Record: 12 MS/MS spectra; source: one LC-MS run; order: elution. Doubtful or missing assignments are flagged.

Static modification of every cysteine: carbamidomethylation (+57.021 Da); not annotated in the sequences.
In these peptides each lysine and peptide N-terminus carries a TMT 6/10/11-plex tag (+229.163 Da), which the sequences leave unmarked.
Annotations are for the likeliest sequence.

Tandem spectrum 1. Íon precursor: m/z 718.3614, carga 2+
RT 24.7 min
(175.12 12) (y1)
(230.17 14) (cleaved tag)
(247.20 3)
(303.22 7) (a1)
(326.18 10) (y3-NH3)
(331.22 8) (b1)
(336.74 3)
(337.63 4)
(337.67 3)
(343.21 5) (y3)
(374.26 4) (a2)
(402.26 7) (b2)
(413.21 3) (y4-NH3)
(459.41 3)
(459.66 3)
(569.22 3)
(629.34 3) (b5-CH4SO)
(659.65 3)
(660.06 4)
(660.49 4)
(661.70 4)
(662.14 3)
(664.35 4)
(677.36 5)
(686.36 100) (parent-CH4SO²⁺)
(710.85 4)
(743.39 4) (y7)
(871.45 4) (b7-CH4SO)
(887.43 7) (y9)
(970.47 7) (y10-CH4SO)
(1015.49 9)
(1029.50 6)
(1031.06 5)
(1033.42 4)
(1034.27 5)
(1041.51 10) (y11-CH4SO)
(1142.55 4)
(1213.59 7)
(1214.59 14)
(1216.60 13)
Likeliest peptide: TAM[Oxidation]GSNQASPAR
Conf.: almost certain, 99%
Competing matches: n/a
Bonds covered: 6 of 11; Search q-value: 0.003; Protein match: Protein Niban 1 (Niban1, Q3UW53); Protein positions: 587-598

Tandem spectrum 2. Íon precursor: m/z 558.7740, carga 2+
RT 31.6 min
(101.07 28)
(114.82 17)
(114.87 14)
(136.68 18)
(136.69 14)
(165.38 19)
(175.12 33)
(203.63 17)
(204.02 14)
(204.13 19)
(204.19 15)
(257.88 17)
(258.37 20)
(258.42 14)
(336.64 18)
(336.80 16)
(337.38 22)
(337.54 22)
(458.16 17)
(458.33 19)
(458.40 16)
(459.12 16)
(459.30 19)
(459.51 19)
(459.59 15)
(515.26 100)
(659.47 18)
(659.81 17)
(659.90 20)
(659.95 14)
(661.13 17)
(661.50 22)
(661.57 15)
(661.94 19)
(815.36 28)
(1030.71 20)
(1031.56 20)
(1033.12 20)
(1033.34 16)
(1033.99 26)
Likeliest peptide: none found

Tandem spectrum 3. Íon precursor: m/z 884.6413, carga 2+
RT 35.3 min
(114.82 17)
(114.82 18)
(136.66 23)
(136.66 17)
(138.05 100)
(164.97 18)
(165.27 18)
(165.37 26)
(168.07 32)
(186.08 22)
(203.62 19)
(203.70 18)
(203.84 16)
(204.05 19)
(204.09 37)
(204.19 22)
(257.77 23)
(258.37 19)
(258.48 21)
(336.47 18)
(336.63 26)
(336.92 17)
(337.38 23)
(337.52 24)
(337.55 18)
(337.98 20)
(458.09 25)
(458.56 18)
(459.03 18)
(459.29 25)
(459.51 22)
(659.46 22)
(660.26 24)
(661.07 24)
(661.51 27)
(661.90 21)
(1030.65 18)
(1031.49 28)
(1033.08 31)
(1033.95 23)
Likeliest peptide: unassigned

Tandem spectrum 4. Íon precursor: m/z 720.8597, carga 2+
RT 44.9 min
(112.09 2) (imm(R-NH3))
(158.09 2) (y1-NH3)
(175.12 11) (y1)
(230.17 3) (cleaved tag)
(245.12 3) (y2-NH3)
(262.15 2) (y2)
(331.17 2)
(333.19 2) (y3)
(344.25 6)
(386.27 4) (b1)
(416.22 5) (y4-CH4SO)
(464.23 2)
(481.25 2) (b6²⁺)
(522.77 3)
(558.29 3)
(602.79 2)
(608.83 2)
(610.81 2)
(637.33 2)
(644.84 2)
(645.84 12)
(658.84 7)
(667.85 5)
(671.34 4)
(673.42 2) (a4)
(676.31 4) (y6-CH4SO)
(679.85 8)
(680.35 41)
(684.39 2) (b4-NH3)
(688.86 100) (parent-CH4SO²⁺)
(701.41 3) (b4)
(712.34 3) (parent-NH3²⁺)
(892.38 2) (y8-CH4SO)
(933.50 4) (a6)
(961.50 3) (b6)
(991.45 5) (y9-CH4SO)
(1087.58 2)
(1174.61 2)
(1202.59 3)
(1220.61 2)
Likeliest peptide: RVSEMEM[Oxidation]ASR
Conf.: highly likely, 85%
Competing matches: n/a
Bonds covered: 6 of 9; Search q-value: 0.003; Protein match: Fibulin-2 (Fbln2, P37889); Protein positions: 566-575

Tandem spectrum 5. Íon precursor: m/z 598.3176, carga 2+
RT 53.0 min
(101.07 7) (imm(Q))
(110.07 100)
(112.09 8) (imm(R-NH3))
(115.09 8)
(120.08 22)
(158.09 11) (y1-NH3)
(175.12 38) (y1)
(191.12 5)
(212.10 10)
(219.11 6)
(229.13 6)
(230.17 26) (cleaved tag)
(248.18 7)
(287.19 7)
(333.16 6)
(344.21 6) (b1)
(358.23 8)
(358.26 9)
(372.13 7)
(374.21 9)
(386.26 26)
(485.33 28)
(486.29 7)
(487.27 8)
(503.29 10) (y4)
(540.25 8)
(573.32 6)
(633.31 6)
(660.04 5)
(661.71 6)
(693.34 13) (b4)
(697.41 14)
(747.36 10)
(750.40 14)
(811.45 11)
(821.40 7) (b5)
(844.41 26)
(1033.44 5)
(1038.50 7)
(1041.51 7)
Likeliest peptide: NYADQISR
Conf.: more likely than not, 75%
Competing matches: n/a
Likely also present: GVVPDNHPNCVGAAR (3+, m/z 597.98): y4 374.21, b2 386.26, b3 485.33, y6 633.31, b5 697.41, y7 747.36, b6 811.45, y8 844.41

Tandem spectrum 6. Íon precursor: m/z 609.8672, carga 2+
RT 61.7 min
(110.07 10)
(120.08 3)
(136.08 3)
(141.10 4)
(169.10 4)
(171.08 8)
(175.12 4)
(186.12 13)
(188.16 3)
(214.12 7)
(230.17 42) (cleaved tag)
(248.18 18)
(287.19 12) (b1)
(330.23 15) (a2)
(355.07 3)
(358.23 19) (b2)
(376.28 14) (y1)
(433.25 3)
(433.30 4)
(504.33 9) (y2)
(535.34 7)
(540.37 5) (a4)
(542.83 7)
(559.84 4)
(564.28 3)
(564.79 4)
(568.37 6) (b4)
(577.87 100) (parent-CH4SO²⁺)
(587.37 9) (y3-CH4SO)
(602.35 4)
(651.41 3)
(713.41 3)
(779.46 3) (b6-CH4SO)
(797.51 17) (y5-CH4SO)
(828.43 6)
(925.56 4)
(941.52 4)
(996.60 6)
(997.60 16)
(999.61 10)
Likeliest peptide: GAPLM[Oxidation]QK
Conf.: almost certain, 98%
Competing matches: n/a
Bonds covered: 5 of 6; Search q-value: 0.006; Protein match: Catenin delta-1 (Ctnnd1, P30999); Protein positions: 931-937

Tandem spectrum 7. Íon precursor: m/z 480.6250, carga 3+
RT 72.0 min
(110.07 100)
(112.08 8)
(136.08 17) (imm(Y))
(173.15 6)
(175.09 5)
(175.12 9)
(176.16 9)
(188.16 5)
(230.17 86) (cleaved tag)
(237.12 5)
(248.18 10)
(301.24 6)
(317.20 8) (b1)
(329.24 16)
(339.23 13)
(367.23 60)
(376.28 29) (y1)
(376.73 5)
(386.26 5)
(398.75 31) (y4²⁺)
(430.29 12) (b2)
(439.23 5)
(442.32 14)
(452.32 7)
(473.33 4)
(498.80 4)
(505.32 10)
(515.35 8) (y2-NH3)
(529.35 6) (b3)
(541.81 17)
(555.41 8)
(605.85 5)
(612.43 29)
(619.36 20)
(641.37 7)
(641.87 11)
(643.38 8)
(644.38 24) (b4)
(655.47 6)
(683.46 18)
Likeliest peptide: SLVDTYRK
Conf.: more likely than not, 75%
Competing matches: n/a

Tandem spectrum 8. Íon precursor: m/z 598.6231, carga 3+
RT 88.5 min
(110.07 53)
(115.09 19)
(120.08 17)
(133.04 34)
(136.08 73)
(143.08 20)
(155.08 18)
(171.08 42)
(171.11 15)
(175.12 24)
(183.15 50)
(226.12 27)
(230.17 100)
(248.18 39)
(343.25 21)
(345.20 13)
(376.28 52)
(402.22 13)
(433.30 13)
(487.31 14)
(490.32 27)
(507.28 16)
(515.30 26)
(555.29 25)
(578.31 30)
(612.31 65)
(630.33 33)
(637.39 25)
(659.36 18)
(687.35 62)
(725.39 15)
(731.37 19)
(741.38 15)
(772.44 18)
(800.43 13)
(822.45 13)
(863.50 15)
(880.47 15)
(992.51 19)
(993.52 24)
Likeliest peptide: unassigned

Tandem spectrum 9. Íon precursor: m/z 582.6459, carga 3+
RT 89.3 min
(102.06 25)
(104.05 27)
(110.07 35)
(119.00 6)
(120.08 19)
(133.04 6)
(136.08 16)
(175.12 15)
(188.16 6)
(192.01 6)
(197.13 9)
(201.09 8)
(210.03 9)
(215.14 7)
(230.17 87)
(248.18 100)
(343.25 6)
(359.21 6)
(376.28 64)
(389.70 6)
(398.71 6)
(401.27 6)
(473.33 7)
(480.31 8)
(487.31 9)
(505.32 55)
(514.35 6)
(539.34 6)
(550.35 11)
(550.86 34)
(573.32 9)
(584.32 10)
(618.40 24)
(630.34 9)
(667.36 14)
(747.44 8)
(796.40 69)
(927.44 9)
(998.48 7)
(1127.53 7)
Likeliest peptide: none found

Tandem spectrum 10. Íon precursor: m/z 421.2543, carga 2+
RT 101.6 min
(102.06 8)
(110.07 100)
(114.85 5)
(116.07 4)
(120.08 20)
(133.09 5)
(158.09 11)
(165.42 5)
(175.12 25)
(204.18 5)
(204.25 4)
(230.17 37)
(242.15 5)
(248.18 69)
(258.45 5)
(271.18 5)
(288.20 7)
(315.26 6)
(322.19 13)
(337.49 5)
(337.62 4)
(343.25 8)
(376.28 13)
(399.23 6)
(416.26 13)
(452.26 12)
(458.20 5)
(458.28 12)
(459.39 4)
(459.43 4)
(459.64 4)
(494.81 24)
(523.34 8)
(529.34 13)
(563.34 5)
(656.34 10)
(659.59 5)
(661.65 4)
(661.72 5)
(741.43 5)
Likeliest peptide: no confident match

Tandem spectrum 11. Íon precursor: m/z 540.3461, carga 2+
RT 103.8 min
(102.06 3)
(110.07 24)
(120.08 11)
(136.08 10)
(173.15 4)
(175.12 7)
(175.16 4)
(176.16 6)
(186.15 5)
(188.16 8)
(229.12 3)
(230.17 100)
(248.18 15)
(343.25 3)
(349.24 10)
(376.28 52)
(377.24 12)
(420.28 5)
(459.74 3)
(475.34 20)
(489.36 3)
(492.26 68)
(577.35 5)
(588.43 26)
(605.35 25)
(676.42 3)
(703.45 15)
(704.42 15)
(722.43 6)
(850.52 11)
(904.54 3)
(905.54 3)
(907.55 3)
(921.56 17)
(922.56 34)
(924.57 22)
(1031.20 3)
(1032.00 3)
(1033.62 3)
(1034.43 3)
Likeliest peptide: unassigned

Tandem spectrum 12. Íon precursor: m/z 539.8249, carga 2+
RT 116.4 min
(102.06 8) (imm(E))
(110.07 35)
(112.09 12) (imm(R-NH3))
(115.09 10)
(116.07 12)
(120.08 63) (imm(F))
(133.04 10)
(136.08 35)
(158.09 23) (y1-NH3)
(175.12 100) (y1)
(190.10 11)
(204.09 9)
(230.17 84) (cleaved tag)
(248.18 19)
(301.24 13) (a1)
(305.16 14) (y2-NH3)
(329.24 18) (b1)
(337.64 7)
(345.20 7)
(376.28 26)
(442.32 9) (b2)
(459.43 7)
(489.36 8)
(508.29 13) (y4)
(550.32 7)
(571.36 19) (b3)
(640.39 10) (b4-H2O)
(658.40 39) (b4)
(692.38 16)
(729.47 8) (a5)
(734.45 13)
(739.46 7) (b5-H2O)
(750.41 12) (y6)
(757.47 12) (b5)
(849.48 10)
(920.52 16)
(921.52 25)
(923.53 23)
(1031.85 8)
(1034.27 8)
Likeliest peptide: VLESVFR
Conf.: highly likely, 90%
Competing matches: n/a
Bonds covered: 6 of 6; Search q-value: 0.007; Protein match: Polycomb group RING finger protein 6 (Pcgf6, Q99NA9); Protein positions: 243-249

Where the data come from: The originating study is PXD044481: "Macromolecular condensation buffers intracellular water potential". Organism(s): Mus musculus. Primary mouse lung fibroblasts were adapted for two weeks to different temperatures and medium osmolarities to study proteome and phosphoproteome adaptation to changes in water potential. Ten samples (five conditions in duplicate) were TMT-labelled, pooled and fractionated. Sample details: material: primary lung fibroblasts; tmt channels: control, hypoosmotic, hyperosmotic, low temperature, high temperature (duplicates) mixed in one run. The peptides result from digestion with trypsin. The instrument was Q Exactive, and the fragmentation method was HCD.